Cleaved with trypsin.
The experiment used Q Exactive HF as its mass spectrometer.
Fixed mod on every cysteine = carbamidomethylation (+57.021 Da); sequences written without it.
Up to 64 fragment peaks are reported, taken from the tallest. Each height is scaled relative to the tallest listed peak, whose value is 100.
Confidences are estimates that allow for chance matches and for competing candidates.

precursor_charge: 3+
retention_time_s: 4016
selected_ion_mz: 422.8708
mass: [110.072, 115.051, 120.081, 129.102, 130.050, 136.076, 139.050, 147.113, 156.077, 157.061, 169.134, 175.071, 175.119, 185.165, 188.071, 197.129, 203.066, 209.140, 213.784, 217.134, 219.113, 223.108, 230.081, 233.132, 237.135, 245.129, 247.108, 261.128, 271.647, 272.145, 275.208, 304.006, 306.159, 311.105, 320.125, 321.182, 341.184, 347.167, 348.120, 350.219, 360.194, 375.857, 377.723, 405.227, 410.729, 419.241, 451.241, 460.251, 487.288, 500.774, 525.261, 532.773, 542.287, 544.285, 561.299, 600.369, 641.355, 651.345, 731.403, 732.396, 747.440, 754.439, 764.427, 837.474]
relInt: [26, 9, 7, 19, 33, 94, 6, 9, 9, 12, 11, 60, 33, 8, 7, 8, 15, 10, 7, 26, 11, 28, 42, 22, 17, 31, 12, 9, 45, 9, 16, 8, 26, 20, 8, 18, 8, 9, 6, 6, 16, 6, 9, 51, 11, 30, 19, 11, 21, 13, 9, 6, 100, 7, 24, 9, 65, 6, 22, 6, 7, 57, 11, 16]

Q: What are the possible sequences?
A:
  DSYM(ox)LVHVMR - 99%

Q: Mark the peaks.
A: 175.119: y1, 306.159: y2, 405.227: y3, 542.287: y4, 271.647: y4^2, 641.355: y5, 321.182: y5^2, 754.439: y6, 377.723: y6^2, 451.241: y7^2, 532.773: y8^2, 203.066: b2, 525.261: y4-NH3, 837.474: y7-CH4SO, 419.241: y7-CH4SO^2, 500.774: y8-CH4SO^2, 348.120: b3-H2O, 175.071: a2, 209.140: internal VH-CO, 233.132: internal M(ox)L-CO, 237.135: internal VH, 261.128: internal M(ox)L, 311.105: internal YM(ox), 350.219: internal LVH, 360.194: internal M(ox)LV, 110.072: imm H, 136.076: imm Y

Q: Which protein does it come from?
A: Truncated flagellin modification protein (pseA, A0AAI8QFV6), residues 71 to 80 (other genes whose proteins hold it: 1).

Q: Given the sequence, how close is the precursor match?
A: +0.7 ppm, based on a calculated m/z of 422.8705.

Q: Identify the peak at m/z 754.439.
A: The peak at m/z 754.439 comes from y6, that is, the last 6 residues (LVHVMR), charge 1+.